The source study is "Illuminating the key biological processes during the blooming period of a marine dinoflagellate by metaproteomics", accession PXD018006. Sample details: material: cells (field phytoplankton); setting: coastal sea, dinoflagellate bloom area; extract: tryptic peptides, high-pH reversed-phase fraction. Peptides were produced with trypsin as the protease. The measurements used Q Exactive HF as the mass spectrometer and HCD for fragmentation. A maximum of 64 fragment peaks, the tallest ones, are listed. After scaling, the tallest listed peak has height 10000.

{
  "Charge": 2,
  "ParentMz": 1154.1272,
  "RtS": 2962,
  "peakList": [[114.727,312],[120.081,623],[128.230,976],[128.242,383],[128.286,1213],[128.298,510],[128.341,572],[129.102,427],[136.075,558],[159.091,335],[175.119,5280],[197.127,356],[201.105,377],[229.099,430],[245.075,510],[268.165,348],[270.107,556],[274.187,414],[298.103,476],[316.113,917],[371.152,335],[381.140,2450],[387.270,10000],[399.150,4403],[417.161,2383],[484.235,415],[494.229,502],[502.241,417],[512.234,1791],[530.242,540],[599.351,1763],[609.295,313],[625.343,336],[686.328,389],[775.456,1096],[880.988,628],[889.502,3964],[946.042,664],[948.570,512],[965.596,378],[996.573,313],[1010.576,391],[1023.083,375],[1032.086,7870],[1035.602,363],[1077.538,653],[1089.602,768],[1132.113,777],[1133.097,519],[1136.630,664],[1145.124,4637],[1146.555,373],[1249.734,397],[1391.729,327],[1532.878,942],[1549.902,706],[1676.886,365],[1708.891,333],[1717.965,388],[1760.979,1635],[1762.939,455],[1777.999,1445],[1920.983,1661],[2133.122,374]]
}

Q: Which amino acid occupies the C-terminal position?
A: Arginine (R)

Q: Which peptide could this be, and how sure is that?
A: {"EDATIPMP(ox)AVLTSPLRPDLVR": "90%", "EDATIPM(ox)PAVLTSPLRPDLVR": "5%"}
Positional isomers that this scan does not fully resolve.

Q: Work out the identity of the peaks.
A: y1 (175.119), y2 (274.187), y3 (387.270), y5 (599.351), y8 (965.596), y14 (1549.902), y14^2 (775.456), y16 (1777.999), y16^2 (889.502), y17^2 (946.042), y18^2 (996.573), y19^2 (1032.086), y20^2 (1089.602), b2 (245.075), b3 (316.113), b4 (417.161), b5 (530.242), b16 (1708.891), b18 (1920.983), b20 (2133.122), y8-NH3 (948.570), y9-NH3 (1035.602), y11-NH3 (1249.734), y14-NH3 (1532.878), y16-NH3 (1760.979), y16-NH3^2 (880.988), y19-H2O^2 (1023.083), b3-H2O (298.103), b4-H2O (399.150), b5-H2O (512.234), precursor-H2O^2 (1145.124), int(PM-CO) (201.105), int(PM) (229.099)

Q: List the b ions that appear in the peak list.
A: b2, b3, b4, b5, b16, b18 and b20.